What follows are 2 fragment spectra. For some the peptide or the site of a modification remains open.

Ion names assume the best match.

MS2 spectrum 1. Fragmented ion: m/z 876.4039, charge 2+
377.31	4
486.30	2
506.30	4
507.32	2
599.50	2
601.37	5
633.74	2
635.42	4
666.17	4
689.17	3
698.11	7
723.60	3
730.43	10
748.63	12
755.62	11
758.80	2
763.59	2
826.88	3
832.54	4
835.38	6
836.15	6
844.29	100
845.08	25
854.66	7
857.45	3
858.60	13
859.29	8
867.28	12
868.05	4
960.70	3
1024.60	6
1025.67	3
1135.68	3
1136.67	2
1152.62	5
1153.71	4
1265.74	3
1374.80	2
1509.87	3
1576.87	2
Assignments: y3 377.31; y4 506.30; y5 635.42; y6 763.59; y8 1024.60; y9 1152.62; y10 1265.74; y11^2+ 698.11; y12 1509.87; y12^2+ 755.62; b4 486.30; b5 599.50; b11 1374.80; b13 1576.87; y9-17 1135.68; parent-18^2+ 867.28; y8 13C 1025.67; y9-17 13C 1136.67; y9 13C 1153.71
Rank 1: LQDEIQNM[Oxidation]KEEMAR as its M+1 isotope (fair, 80%)

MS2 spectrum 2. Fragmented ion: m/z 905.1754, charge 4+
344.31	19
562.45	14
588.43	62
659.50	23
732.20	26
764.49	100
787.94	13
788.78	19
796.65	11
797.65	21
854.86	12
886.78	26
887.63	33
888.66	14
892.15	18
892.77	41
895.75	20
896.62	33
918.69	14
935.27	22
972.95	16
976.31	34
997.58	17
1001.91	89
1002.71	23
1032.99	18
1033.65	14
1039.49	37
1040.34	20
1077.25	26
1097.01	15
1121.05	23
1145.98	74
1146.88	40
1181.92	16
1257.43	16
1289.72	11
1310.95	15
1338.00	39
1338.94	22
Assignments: y15^2+ 918.69; y16^2+ 976.31; y17^2+ 1032.99; y19^2+ 1145.98; y19^3+ 764.49; y20^2+ 1181.92; y22^2+ 1289.72; y23^2+ 1338.00; y23^3+ 892.77; y24^3+ 935.27; y25^3+ 972.95; y26^3+ 1001.91; y27^3+ 1039.49; y29^3+ 1121.05; y18^3+ or y12^2+ 732.20
Rank 1: QEMLLSLKPSEAPELDEDEGFGDWSQ[Deamidated]RPEQR (tentative, 45%); else QEMLLSLKPSEAPELDEDEGFGDWSQRPEQ[Deamidated]R (tentative, 45%)
The site of the modification is ambiguous.
Source protein: Lymphocyte-specific protein 1 (LSP1, P33241) | Residues: 61-91

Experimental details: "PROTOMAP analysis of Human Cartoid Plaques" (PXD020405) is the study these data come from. The sample analysed here came from Homo sapiens. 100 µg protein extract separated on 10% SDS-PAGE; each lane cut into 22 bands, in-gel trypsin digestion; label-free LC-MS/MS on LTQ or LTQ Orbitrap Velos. Recorded for this sample: material: carotid atherosclerotic plaque tissue; clinical group: carotid atherosclerosis; method: SDS-PAGE in-gel tryptic digest, label-free LC-MS/MS; fraction: gel band 11. Digestion: trypsin. Ion dissociation was performed by CID. MS2 resolution: low (0.5 m/z tolerance).